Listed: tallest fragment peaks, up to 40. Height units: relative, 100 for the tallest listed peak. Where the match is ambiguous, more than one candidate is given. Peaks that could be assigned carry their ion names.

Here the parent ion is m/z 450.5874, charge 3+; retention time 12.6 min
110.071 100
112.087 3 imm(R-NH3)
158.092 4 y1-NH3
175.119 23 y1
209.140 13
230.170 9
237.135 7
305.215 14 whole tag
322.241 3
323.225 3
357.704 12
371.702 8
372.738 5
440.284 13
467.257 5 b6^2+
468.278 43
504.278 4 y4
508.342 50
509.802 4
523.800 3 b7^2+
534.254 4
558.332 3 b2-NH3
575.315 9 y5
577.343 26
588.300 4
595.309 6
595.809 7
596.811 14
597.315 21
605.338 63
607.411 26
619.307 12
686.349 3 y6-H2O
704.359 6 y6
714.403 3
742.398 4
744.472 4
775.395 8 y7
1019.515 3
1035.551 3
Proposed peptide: (tmtpro)-NRAEASLER (fairly confident)
Mods: a TMTpro tag on the N-terminus | Chemical formula: C49[13C]7H97N17[15N]2O19 | Monoisotopic mass: 1348.7384 Da | Error: +1.5 ppm | Intensity explained: 15% | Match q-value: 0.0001

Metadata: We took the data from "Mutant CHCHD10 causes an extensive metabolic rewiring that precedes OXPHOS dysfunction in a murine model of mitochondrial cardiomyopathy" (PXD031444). The sample was obtained from Mus musculus. Recorded for this sample: material: heart. Protein digestion was performed with trypsin. These are HCD spectra acquired on Orbitrap Fusion Lumos.